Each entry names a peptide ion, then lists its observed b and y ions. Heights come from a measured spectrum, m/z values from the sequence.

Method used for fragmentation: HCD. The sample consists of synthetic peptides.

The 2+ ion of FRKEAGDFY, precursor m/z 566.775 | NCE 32
182.0812 36 y1+
304.1768 5 b2+
316.6794 2 b5++
329.1496 30 y2+
345.1901 5 b6++
402.7036 51 b7++
432.2718 5 b3+
476.2378 34 b8++
561.3143 9 b4+
632.3515 10 b5+
689.3729 19 b6+
804.3999 100 b7+
829.3727 2 y7+
951.4683 22 b8+

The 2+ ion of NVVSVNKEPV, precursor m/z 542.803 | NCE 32
118.0863 5 y1+
214.1186 95 b2+
215.1390 100 y2+
313.1870 24 b3+
344.1816 3 y3+
400.2191 12 b4+
472.2766 7 y4+
586.3195 10 y5+
685.3879 8 y6+
741.4254 3 b7+
772.4199 26 y7+
870.4680 34 b8+
871.4883 39 y8+

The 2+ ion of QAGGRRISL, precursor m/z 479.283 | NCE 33
132.1019 32 y1+
200.1030 13 b2+
219.1339 38 y2+
313.6777 32 b6++
314.1459 4 b4+
370.2197 12 b7++
379.7352 12 y7++
413.7357 100 b8++
415.2538 18 y8++
488.3191 16 y4+
626.3481 5 b6+
758.4631 13 y7+
829.5002 5 y8+

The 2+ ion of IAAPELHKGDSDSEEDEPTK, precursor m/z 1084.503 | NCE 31
147.1128 11 y1+
185.1284 21 b2+
248.1605 12 y2+
256.1656 7 b3+
345.2133 100 y3+
474.2558 35 y4+
482.2609 15 b5+
589.2828 12 y5+
595.3450 8 b6+
718.3254 7 y6+
732.4039 27 b7+
787.3343 16 y14++
843.8763 13 y15++
847.8788 9 b16++
860.4988 25 b8+
912.4001 6 b17++
934.4000 19 y8+
956.9240 67 y17++
960.9265 2 b18++
992.4425 32 y18++
1011.4504 3 b19++
1027.9611 10 y19++
1032.5472 8 b10+
1049.4269 3 y9+
1136.4590 18 y10+
1234.6062 14 b12+
1251.4860 4 y11+
1308.5073 48 y12+
1321.6383 3 b13+
1436.6023 30 y13+
1573.6613 22 y14+
1579.7235 7 b15+
1686.7454 2 y15+
1694.7504 18 b16+
1823.7930 22 b17+
1912.8407 3 y17+

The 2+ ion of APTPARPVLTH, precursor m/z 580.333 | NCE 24
156.0768 100 y1+
169.0972 20 b2+
257.1244 34 y2+
270.1448 27 b3+
370.2085 6 y3+
445.7640 45 y8++
496.2878 31 y9++
502.7980 7 b10++
544.8142 42 y10++
566.3297 7 y5+
594.3358 7 b6+
790.4570 10 b8+
890.5207 44 y8+
903.5411 33 b9+
991.5684 21 y9+
1004.5887 73 b10+

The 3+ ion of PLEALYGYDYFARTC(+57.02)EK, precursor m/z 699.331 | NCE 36
147.1128 26 y1+
211.1441 100 b2+
276.1554 4 y2+
340.1867 62 b3+
411.2238 55 b4+
436.1860 6 y3+
524.3079 15 b5+
537.2337 19 y4+
537.7555 27 y8++
595.2690 5 y9++
676.8006 10 y10++
693.3348 19 y5+
705.3113 46 y11++
764.3719 47 y6+
786.8430 49 y12++
843.3851 22 y13++
878.9036 6 y14++
911.4404 60 y7+
943.4249 6 y15++
1074.5037 78 y8+
1189.5306 61 y9+
1352.5940 24 y10+
1409.6155 85 y11+
1572.6787 29 y12+